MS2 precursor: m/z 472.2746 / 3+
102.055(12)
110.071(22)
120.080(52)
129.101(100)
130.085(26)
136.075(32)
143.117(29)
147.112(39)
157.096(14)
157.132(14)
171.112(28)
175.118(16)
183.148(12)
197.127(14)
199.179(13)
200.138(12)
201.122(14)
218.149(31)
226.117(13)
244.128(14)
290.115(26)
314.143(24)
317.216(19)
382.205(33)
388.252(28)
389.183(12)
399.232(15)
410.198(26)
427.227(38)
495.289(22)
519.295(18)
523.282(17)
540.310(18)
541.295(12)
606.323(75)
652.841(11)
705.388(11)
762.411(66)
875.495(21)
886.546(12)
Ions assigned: y1 at 147.112 | y2 at 218.149 | y3 at 317.216 | y4 at 388.252 | y5 at 519.295 | y6 at 606.323 | y7 at 705.388 | y8 at 762.411 | y9 at 875.495 | b2 at 171.112 | b5 at 427.227 | b6 at 540.310 | y1-H2O at 129.101 | y1-NH3 at 130.085 | y2-H2O at 200.138 | y2-NH3 at 201.122 | b5-NH3 at 410.198 | b6-NH3 at 523.282 | a2 at 143.117 | a5 at 399.232 | int(GV) at 157.096 | int(GVS-H2O) at 226.117 | int(GVS) at 244.128 | int(SMA) at 290.115 | int(GANA) at 314.143 | int(VSMA) at 389.183
Peptide call: LGANAILGVSMAVAK
Certainty: 99%
Mods: none
Elemental formula: C62H111N17O18S
Monoisotopic mass: 1413.8014 Da
Mass error: +0.4 ppm
Explained intensity: 73%
Bonds covered: 11 of 14
Observed mass: 1413.802 Da
Stretches of unproven order: L1-G2, A3-A5

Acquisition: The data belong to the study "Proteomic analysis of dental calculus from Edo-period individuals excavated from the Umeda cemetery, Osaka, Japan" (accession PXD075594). Sample conditions: organism: Homo sapiens; material: dental calculus (archaeological). The proteins were cleaved with trypsin. Which instrument and fragmentation? Q Exactive Plus and HCD.